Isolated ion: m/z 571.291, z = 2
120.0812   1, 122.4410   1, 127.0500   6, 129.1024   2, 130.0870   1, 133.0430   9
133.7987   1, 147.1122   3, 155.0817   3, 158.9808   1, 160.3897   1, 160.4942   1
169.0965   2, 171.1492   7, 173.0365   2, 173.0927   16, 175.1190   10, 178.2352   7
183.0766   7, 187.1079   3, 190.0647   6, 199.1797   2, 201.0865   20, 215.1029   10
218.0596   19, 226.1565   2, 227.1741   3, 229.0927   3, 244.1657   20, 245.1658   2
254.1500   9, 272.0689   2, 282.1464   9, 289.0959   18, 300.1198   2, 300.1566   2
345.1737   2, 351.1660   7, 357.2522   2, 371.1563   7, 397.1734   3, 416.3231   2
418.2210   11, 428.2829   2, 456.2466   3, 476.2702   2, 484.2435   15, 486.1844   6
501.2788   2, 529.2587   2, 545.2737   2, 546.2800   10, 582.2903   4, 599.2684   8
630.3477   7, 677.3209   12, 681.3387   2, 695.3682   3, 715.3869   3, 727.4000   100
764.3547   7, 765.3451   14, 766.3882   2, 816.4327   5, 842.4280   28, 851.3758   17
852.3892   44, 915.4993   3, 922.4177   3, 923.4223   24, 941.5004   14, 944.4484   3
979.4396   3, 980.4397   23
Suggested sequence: EAVDPSDALPK (0.99)
Mods: none
Calculated mass: 1140.5663 Da
Matched intensity: 44%
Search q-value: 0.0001
Neutral mass: 1140.567 Da
Fragment ions:
147.1122,y1
244.1657,y2
357.2522,y3
428.2829,y4
630.3477,y6
727.4000,y7
842.4280,y8
941.5004,y9
201.0865,b2
300.1566,b3
599.2684,b6
129.1024,y1-H2O
130.0870,y1-NH3
226.1565,y2-H2O
183.0766,b2-H2O
282.1464,b3-H2O
397.1734,b4-H2O
173.0927,a2
300.1198,DPS internal
371.1563,PSDA internal
484.2435,PSDAL internal

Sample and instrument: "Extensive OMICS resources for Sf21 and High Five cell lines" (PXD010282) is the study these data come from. Species in the dataset: Spodoptera frugiperda and Trichoplusia ni. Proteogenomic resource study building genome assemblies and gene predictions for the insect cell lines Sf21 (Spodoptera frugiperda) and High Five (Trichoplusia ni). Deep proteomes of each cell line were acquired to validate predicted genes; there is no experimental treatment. Conditions of this sample: strain: High Five; material: cells; extract: tryptic peptides, high pH reversed-phase prefractionated; method: MaxQuant Andromeda peak list, HCD FTMS. Proteins were proteolysed with trypsin. Fragments with a clear isotope pattern were recalculated as singly charged ions.